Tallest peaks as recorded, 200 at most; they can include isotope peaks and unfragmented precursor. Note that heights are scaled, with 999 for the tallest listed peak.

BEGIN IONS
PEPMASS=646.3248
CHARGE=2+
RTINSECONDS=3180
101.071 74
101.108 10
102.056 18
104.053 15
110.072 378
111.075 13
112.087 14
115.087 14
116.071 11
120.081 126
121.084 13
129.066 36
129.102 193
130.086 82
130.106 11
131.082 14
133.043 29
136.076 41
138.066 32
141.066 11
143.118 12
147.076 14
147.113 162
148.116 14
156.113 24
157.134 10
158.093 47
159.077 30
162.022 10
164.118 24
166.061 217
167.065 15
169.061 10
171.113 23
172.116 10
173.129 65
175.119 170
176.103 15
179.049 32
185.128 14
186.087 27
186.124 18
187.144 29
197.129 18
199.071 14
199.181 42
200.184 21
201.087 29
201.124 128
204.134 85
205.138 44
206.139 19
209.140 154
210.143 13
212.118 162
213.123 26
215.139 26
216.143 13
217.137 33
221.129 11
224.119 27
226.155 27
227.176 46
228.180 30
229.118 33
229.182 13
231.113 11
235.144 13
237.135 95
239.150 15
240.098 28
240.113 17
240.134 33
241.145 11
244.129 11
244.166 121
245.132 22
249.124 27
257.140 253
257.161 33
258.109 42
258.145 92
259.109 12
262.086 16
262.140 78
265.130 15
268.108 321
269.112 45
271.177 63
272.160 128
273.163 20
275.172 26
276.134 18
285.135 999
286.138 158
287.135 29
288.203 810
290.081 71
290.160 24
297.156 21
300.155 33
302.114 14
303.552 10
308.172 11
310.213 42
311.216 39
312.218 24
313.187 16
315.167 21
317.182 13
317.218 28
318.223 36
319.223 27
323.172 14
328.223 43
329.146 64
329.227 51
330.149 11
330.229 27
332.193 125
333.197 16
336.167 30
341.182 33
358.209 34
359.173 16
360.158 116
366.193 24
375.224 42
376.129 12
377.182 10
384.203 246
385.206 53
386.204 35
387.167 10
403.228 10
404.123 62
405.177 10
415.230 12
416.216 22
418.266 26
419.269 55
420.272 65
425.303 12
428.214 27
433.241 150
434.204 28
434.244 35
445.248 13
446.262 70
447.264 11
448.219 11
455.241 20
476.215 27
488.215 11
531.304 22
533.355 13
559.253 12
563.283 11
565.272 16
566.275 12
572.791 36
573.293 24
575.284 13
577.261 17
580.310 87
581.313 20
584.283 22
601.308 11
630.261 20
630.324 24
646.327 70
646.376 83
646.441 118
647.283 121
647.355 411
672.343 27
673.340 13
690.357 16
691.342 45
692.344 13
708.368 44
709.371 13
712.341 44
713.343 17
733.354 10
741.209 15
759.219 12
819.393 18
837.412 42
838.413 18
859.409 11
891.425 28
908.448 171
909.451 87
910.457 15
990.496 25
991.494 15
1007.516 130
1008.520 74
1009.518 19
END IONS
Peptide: FHVAEQFTGQK - secure
Modified residues: none | Molecular formula: C59H86N16O17 | Calculated mass: 1290.6357 Da | Precursor error: -0.5 ppm | Backbone bonds with an ion: 10 of 10 | Source protein: ATP synthase subunit beta (atpD, P63679) | Protein's organism: Staphylococcus aureus | Residues whose order the peaks leave open: none
Peak annotations: 147.113 y1, 275.172 y2, 332.193 y3, 433.241 y4, 580.310 y5, 708.368 y6, 837.412 y7, 908.448 y8, 1007.516 y9, 572.791 y10²⁺, 285.135 b2, 384.203 b3, 455.241 b4, 584.283 b5, 712.341 b6, 859.409 b7, 129.102 y1-H2O, 130.086 y1-NH3, 257.161 y2-H2O, 315.167 y3-NH3, 415.230 y4-H2O, 416.216 y4-NH3, 563.283 y5-NH3, 690.357 y6-H2O, 691.342 y6-NH3, 819.393 y7-H2O, 891.425 y8-NH3, 990.496 y9-NH3, 366.193 b3-H2O, 257.140 a2, 646.327 p²⁺, 131.082 internal-TG-CO, 141.066 internal-TG-H2O, 143.118 internal-VA-CO, 158.093 internal-GQ-CO, 159.077 internal-TG, 171.113 internal-VA, 186.087 internal-GQ, 201.087 internal-AE, 209.140 internal-HV-CO, 221.129 internal-FT-CO, 231.113 internal-FT-H2O, 237.135 internal-HV, 240.098 internal-EQ-H2O, 249.124 internal-FT, 258.109 internal-EQ, 276.134 internal-QF, 287.135 internal-TGQ, 300.155 internal-VAE, 308.172 internal-HVA, 329.146 internal-AEQ, 359.173 internal-QFT-H2O, 377.182 internal-QFT, 387.167 internal-EQF-H2O, 405.177 internal-EQF, 428.214 internal-VAEQ, 434.204 internal-QFTG, 476.215 internal-AEQF, 101.071 immonium Q, 101.108 immonium K, 102.056 immonium E, 110.072 immonium H, 120.081 immonium F, 111.075 immonium H iso1, 121.084 immonium F iso1, 130.106 y1-H2O iso1, 148.116 y1 iso1, 210.143 internal-HV-CO iso1, 258.145 a2 iso1, 286.138 b2 iso1, 330.149 internal-AEQ iso1, 333.197 y3 iso1, 385.206 b3 iso1, 434.244 y4 iso1, 573.293 y10²⁺ iso1, 581.313 y5 iso1, 692.344 y6-NH3 iso1, 709.371 y6 iso1, 713.343 b6 iso1, 838.413 y7 iso1, 909.451 y8 iso1, 910.457 y8 iso2, 991.494 y9-NH3 iso1, 1008.520 y9 iso1, 1009.518 y9 iso2

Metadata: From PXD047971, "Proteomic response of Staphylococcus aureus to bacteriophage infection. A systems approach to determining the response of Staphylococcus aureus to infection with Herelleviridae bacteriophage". The material is from Staphylococcus aureus. Digested with trypsin. Tandem mass spectra were obtained on Q Exactive HF.